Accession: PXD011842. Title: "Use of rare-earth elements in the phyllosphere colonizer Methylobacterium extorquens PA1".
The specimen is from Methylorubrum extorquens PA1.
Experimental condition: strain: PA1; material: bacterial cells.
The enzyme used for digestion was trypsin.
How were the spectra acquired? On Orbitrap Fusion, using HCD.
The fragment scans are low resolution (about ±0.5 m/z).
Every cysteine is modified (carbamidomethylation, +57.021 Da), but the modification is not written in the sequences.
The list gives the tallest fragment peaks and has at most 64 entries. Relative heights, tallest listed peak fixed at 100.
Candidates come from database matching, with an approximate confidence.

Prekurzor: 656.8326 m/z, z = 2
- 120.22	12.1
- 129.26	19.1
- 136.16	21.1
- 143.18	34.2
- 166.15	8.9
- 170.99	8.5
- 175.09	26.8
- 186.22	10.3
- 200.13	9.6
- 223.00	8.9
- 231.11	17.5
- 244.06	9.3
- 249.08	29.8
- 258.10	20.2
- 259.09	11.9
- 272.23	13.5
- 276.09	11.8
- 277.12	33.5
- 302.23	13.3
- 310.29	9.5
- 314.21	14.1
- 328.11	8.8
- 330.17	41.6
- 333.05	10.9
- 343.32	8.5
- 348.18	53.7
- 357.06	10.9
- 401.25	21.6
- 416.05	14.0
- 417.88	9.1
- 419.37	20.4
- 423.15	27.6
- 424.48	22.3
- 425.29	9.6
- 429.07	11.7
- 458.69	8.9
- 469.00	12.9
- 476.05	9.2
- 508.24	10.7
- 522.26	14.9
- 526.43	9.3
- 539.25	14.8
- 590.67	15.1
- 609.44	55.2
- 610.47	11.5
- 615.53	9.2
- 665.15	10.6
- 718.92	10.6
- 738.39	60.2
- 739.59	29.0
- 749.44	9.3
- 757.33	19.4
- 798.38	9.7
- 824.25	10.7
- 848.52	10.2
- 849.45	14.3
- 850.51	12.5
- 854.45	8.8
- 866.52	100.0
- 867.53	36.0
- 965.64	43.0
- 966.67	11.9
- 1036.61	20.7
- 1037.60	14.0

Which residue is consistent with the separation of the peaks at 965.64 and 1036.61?
Here the gap is 70.97, a match for alanine (A) with its residue mass of 71.04.

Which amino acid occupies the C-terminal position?
Arginine, written R.

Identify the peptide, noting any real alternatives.
EFAVQESVFTR - 0.99

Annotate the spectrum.
y1 = 175.09 | y2 = 276.09 | y3 = 423.15 | y4 = 522.26 | y5 = 609.44 | y6 = 738.39 | y7 = 866.52 | y8 = 965.64 | y9 = 1036.61 | b2 = 277.12 | b3 = 348.18 | y7-NH3 = 849.45 | b3-H2O = 330.17 | a2 = 249.08 | imm. F = 120.22 | y5+i = 610.47 | y7+i = 867.53 | y8+i = 966.67

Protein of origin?
D-malate dehydrogenase [decarboxylating] (KEC54_26805, A0AAX3WIT8), residues 157 to 167 (shared; other genes: 2).

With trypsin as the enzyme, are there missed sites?
None.